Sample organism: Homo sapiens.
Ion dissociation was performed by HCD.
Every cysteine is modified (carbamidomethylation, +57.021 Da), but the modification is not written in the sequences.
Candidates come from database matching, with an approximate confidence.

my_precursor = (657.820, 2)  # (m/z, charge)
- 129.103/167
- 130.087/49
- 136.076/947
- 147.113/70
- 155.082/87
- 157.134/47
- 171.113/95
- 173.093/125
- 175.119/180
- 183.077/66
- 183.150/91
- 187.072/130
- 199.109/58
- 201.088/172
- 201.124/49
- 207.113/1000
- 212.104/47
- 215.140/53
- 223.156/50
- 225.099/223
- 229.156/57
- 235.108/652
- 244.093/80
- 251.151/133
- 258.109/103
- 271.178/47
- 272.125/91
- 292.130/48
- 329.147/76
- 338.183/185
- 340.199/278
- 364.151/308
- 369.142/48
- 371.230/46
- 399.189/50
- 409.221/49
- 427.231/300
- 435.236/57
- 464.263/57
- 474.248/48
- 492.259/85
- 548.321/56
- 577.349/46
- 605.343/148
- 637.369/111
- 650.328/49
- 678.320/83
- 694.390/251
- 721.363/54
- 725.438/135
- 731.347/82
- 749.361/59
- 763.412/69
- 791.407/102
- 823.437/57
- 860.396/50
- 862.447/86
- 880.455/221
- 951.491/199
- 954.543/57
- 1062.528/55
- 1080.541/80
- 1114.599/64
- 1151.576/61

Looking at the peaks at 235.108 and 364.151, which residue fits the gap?
The difference is 129.043, which corresponds to glutamate (E), residue mass 129.043.

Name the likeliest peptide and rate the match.
1) YAEAGEGPISHLA (confidence 0.99)

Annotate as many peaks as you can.
340.20 -> y3; 427.23 -> y4; 637.37 -> y6; 694.39 -> y7; 823.44 -> y8; 880.46 -> y9; 951.49 -> y10; 1080.54 -> y11; 1151.58 -> y12; 235.11 -> b2; 364.15 -> b3; 409.22 -> y4-H2O; 862.45 -> y9-H2O; 1062.53 -> y11-H2O; 207.11 -> a2; 155.08 -> internal GP; 173.09 -> internal AE-CO; 183.08 -> internal AE-H2O; 187.07 -> internal GE; 201.09 -> internal AE; 201.12 -> internal IS; 223.16 -> internal HL-CO; 225.10 -> internal SH; 244.09 -> internal GEG; 251.15 -> internal HL; 258.11 -> internal EAG; 272.13 -> internal AEA; 329.15 -> internal AEAG; 338.18 -> internal ISH; 435.24 -> internal PISH; 548.32 -> internal PISHL; 136.08 -> immonium Y

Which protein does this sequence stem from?
Microsomal triglyceride transfer protein large subunit (MTTP, P55157), residues 492 to 504.

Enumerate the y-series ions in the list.
y3, y4, y6, y7, y8, y9, y10, y11 and y12.

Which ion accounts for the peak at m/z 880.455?
At m/z 880.455: y9, corresponding to the last 9 residues (GEGPISHLA), charge 1+.

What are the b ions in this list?
b2 and b3.